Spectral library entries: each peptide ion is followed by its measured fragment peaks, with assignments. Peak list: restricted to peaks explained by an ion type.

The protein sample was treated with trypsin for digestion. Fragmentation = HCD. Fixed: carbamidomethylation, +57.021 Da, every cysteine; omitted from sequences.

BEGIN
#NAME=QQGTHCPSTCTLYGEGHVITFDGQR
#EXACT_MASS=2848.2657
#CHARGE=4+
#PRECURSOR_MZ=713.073
m/e height Ion
175.119 9.0 y1
186.087 4.5 internal QG
240.097 5.5 b2-NH3
262.086 4.9 internal TC
294.156 4.7 internal GHV
347.640 6.9 b6-H2O++
356.646 4.7 b6++
360.198 33.4 y3
440.174 4.4 b8-NH3++
475.227 4.9 y4
534.242 5.8 b5-H2O
535.229 5.5 b5-NH3
565.290 7.0 y10++
622.291 11.4 y5
658.322 26.7 y12++
677.287 5.2 b12-H2O++
695.255 15.9 b6-NH3
708.570 58.3 prec-H2O++++
708.820 100.0 prec-NH3++++
709.070 76.8 prec-NH3++++ M+1
723.341 23.4 y6
739.854 45.8 y13++
796.397 16.6 y14++
836.424 45.2 y7
846.921 11.9 y15++
865.059 9.3 y23+++
879.341 5.3 b8-NH3
880.359 5.6 b16-H2O++
926.935 7.5 y16++
935.494 22.1 y8
980.390 6.2 b9-NH3
1069.502 6.0 y19++
1129.579 5.5 y10
1315.637 8.3 y12
1478.703 4.5 y13
END
Certainty: confident, 99%